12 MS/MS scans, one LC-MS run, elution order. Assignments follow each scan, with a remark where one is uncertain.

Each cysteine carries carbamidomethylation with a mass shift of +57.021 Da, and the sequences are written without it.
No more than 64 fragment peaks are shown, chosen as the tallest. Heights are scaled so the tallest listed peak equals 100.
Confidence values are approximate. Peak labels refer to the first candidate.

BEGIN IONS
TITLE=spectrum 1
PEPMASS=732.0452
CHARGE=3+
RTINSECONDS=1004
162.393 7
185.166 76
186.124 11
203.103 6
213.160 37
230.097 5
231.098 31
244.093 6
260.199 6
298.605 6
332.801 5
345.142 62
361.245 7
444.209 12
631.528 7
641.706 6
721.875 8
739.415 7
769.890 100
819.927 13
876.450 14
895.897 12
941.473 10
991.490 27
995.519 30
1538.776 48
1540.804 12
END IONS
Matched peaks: 260.199 [y2 +IK]; 361.245 [y3 +T]; 995.519 [y9]; 1538.776 [y14]; 769.890 [y14(2+)]; 876.450 [y16(2+) +NV]; 991.490 [y18(2+) +TE]; 213.160 [b2 +VL]; 185.166 [a2]; 186.124 [internal KG]; 203.103 [internal TT]; 231.098 [internal TE]; 244.093 [internal EN]; 345.142 [internal TEN]; 444.209 [internal TENV]
Match: VLTENVPCGTKGTTCSKTIK
ID confidence: 0.90
Modified residues: only the fixed ones | Chemical formula: C91H160N26O32S2 | Precursor mass error: +0.2 ppm | Matched intensity: 83%

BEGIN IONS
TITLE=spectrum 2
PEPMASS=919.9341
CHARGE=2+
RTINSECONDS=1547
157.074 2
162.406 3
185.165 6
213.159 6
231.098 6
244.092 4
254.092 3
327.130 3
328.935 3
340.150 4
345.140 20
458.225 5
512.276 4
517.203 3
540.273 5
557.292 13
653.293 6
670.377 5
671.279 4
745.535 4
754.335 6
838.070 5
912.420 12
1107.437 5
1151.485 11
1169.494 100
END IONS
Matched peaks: 653.293 [y6]; 754.335 [y7 +T]; 1169.494 [y11]; 213.159 [b2 +VI]; 557.292 [b5 +TEN]; 670.377 [b6 +I]; 1151.485 [y11-H2O]; 185.165 [a2]; 231.098 [internal TE]; 244.092 [internal EN]; 327.130 [internal TEN-H2O]; 345.140 [internal TEN]; 458.225 [internal ITEN]
Match: VITENIPCGTTGTTCSK
ID confidence: 0.90
Modified residues: only the fixed ones | Chemical formula: C74H127N21O29S2 | Precursor mass error: -0.7 ppm | Matched intensity: 77%

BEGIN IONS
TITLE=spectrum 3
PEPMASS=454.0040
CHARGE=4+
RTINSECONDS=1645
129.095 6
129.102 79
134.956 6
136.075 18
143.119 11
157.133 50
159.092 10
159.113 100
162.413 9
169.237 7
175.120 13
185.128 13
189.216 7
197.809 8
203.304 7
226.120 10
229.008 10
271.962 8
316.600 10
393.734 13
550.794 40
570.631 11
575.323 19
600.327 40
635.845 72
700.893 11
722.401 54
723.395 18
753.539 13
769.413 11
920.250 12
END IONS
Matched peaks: 175.120 [y1 +R]; 393.734 [y6(2+)]; 550.794 [y9(2+) +QAD]; 600.327 [y10(2+) +V]; 635.845 [y11(2+) +A]; 159.113 [a2]
Match: SVLDKAVQADQVVRER
ID confidence: 0.90
Modified residues: none | Chemical formula: C76H133N25O26 | Precursor mass error: +0.8 ppm | Matched intensity: 40%

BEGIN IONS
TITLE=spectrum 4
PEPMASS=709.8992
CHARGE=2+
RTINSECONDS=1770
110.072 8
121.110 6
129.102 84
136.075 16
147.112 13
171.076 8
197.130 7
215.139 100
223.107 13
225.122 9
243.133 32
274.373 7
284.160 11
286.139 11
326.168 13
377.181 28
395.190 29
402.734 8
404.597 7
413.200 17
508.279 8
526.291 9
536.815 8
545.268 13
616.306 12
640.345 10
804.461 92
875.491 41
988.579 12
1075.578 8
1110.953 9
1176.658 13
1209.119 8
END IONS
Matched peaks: 147.112 [y1 +K]; 804.461 [y7]; 402.734 [y7(2+)]; 875.491 [y8 +A]; 988.579 [y9 +L]; 1176.658 [y11 +TS]; 243.133 [b2 +EI]; 129.102 [y1-H2O]; 225.122 [b2-H2O]; 326.168 [b3-H2O]; 413.200 [b4-H2O]; 526.291 [b5-H2O]; 215.139 [a2]; 286.139 [internal PST]; 545.268 [internal PSTMK]
Match: EITSLAPSTMKIK
ID confidence: 0.90
Modified residues: none | Chemical formula: C62H111N15O20S | Precursor mass error: -0.8 ppm | Matched intensity: 70%

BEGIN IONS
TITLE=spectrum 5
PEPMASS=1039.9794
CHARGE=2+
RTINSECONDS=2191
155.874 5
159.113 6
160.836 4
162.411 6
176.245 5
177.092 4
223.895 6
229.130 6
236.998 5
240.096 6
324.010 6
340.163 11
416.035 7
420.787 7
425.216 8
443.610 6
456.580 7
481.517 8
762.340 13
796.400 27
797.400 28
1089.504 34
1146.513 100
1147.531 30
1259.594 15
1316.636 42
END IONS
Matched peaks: 425.216 [y3 +SYR]; 762.340 [y6 +SSY]; 1089.504 [y11]; 1146.513 [y12 +G]; 1259.594 [y13 +L]; 1316.636 [y14 +G]; 159.113 [a2]
Match: SVGGSGGGGFGLGGGGGVSSYSYR
ID confidence: 0.90
Modified residues: none | Chemical formula: C88H131N27O32 | Precursor mass error: -0.5 ppm | Matched intensity: 54%

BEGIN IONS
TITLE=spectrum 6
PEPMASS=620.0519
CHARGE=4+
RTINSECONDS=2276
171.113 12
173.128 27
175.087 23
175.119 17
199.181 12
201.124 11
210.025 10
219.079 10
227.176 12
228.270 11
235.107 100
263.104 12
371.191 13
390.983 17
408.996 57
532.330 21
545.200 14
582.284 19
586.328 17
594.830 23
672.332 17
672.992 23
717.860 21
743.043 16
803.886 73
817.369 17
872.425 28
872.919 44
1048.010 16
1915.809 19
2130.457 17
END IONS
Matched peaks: 175.119 [y1 +R]; 532.330 [y4 +LIM]; 594.830 [y9(2+)]; 717.860 [y11(2+) +MD]; 803.886 [y13(2+) +GD]; 872.425 [y14(2+) +H]; 672.332 [y17(3+) +SAL]; 263.104 [b2 +DF]; 235.107 [a2]; 173.128 [internal TV-CO]; 199.181 [internal LI-CO]; 201.124 [internal TV]; 227.176 [internal LI]; 872.919 [y14(2+) isotope]
Match: DFTVSALHGDMDQKERDLIMR
ID confidence: 0.90
Modified residues: none | Chemical formula: C104H169N31O35S2 | Precursor mass error: -2.2 ppm | Matched intensity: 57%

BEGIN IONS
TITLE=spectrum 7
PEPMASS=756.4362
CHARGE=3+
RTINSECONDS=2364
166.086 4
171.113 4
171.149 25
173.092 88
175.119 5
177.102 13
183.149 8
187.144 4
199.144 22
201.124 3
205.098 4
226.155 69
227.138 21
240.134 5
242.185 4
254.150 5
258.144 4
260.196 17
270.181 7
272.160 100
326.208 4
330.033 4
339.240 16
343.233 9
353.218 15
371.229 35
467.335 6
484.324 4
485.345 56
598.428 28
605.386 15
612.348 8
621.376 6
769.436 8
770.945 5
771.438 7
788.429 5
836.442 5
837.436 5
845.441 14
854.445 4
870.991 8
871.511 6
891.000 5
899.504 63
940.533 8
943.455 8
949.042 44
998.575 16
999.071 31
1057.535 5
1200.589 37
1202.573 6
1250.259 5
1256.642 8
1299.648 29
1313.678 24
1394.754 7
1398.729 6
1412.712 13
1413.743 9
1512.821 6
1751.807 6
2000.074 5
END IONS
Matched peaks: 260.196 [y2 +LK]; 485.345 [y4 +PK]; 598.428 [y5 +I]; 605.386 [y10(2+)]; 770.945 [y13(2+) +TDD]; 870.991 [y15(2+) +TV]; 899.504 [y16(2+) +G]; 949.042 [y17(2+) +V]; 998.575 [y18(2+) +V]; 173.092 [b2 +TA]; 272.160 [b3 +V]; 371.229 [b4 +V]; 242.185 [y2-H2O]; 467.335 [y4-H2O]; 891.000 [y16-NH3(2+)]; 940.533 [y17-NH3(2+)]; 254.150 [b3-H2O]; 353.218 [b4-H2O]; 343.233 [a4]; 171.113 [internal AV]; 171.149 [internal VV-CO]; 199.144 [internal VV]; 201.124 [internal TV]; 226.155 [internal PK]; 240.134 [internal VGT-H2O]; 258.144 [internal VGT]; 270.181 [internal AVV]; 339.240 [internal IPK]; 999.071 [y18(2+) isotope]
Match: TAVVVGTVTDDVRIQDIPKLK
ID confidence: 0.99
Modified residues: none | Chemical formula: C100H175N27O32 | Precursor mass error: -1.3 ppm | Matched intensity: 70%

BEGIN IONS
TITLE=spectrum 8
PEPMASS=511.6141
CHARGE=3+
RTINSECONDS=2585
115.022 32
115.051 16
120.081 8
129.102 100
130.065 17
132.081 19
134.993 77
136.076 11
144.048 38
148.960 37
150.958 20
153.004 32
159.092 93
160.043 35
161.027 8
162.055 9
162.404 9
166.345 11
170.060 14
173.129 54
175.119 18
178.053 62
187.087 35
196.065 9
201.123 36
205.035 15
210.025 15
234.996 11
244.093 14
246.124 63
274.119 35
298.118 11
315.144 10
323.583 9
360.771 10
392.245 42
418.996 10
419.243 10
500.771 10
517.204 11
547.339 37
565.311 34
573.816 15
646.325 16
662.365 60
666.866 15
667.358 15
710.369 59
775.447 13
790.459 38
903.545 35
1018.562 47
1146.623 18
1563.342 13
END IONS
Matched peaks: 547.339 [y4]; 662.365 [y5 +D]; 790.459 [y6 +K]; 903.545 [y7 +L]; 1018.562 [y8 +D]; 1146.623 [y9 +Q]; 573.816 [y9(2+)]; 666.866 [y10(2+) +W]; 710.369 [y11(2+) +S]; 201.123 [b2 +IS]; 129.102 [y1-H2O]; 565.311 [y9-NH3(2+)]; 173.129 [a2]; 517.204 [internal SWQD]; 159.092 [imm. W]
Match: ISWQDLKDLMRK
ID confidence: 0.99
Modified residues: none | Chemical formula: C68H113N19O19S | Precursor mass error: +1.6 ppm | Matched intensity: 44%

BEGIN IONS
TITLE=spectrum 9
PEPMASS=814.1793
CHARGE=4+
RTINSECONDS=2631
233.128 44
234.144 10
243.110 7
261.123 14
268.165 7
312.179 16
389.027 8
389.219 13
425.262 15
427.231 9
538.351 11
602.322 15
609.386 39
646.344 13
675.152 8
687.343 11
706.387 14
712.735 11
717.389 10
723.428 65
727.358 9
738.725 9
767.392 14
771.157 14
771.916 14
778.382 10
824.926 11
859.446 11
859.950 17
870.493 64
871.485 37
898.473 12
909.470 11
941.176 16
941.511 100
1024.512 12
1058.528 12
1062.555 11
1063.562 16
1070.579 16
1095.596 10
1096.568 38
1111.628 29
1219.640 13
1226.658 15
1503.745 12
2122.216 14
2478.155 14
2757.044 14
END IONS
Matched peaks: 312.179 [y2 +HR]; 425.262 [y3 +I]; 538.351 [y4 +L]; 609.386 [y5 +A]; 723.428 [y6 +N]; 870.493 [y7 +F]; 1111.628 [y10 +GLA]; 1226.658 [y11 +D]; 898.473 [y23(3+)]; 941.176 [y24(3+) +K]; 771.157 [y26(4+) +PY]; 427.231 [y7-NH3(2+)]; 389.219 [internal PYK]
Match: TAPYKNVNVQNFHISWKDGLAFNALIHR
ID confidence: 0.90
Modified residues: none | Chemical formula: C150H225N43O39 | Precursor mass error: -2.0 ppm | Matched intensity: 35%

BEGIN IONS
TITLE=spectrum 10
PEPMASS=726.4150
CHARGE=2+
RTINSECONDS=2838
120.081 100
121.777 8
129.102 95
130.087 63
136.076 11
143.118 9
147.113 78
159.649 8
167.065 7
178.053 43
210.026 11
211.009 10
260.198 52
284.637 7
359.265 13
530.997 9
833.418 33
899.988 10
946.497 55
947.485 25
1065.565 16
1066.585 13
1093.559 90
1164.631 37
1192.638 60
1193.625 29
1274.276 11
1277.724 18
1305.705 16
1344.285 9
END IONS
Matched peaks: 147.113 [y1 +K]; 260.198 [y2 +L]; 359.265 [y3 +V]; 833.418 [b7]; 946.497 [b8 +L]; 1093.559 [b9 +F]; 1192.638 [b10 +V]; 1305.705 [b11 +L]; 129.102 [y1-H2O]; 130.087 [y1-NH3]; 143.118 [a2]; 1065.565 [a9]; 1277.724 [a11]; 120.081 [imm. F]
Match: GLTERFELFVLK
ID confidence: 0.90
Modified residues: none | Chemical formula: C69H110N16O18 | Precursor mass error: -2.0 ppm | Matched intensity: 74%

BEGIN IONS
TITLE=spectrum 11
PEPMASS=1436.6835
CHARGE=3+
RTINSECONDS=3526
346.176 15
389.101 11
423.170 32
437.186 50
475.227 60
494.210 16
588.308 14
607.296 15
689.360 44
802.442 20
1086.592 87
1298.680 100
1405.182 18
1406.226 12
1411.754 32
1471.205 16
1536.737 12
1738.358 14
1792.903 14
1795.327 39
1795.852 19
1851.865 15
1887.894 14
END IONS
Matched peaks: 475.227 [y4]; 588.308 [y5 +I]; 689.360 [y6 +T]; 802.442 [y7 +I]; 1086.592 [y10 +GQV]; 1298.680 [y12 +PD]; 1411.754 [y13 +L]; 437.186 [b3 +LCY]; 607.296 [b5 +VA]; 1851.865 [b34-H2O(2+)]; 423.170 [internal CYV]; 494.210 [internal CYVA]
Match: LCYVALDFEQEMGTAASSSSLEKSYELPDGQVITIGNER
ID confidence: 0.65
Competing matches: LCYVALDFENEMATAASSSSLEKSYELPDGQVITIGNER, 0.25

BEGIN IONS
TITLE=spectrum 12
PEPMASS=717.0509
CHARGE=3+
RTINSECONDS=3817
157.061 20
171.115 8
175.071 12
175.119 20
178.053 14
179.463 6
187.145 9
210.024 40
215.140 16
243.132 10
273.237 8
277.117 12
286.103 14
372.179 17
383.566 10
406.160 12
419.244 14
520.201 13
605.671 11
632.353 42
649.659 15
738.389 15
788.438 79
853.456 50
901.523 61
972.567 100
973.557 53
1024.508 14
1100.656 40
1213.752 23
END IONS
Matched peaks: 175.119 [y1 +R]; 419.244 [y3 +ML]; 632.353 [y5 +NV]; 788.438 [y7 +GV]; 901.523 [y8 +L]; 972.567 [y9 +A]; 1100.656 [y10 +K]; 1213.752 [y11 +L]; 175.071 [b2 +SS]; 157.061 [b2-H2O]; 286.103 [b3-H2O]; 215.140 [internal EL-CO]; 243.132 [internal EL]; 277.117 [internal FE]; 372.179 [internal EEL]; 406.160 [internal FEE]; 520.201 [internal ENFE]
Match: SSENFEELLKALGVNVMLR
ID confidence: 0.99
Modified residues: none | Chemical formula: C94H157N25O30S | Precursor mass error: +2.8 ppm | Matched intensity: 67%

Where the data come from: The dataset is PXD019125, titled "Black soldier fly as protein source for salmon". Source organism: Salmo salar. The study tested how diets with graded levels of black soldier fly larvae meal or paste, replacing part of the protein of a fishmeal and plant protein control diet, affect gut health, immune response and the skin mucus proteome of pre-smolt Atlantic salmon. Seven diets (two controls, three larvae meal levels, two larvae paste levels) were fed to triplicate tanks for seven weeks, and skin mucus from three fish per diet was analysed by label-free proteomics. Sample details: material: skin mucus; time: 7 weeks of feeding. Cleaved with trypsin. Fragment spectra were generated by HCD and measured on Q Exactive.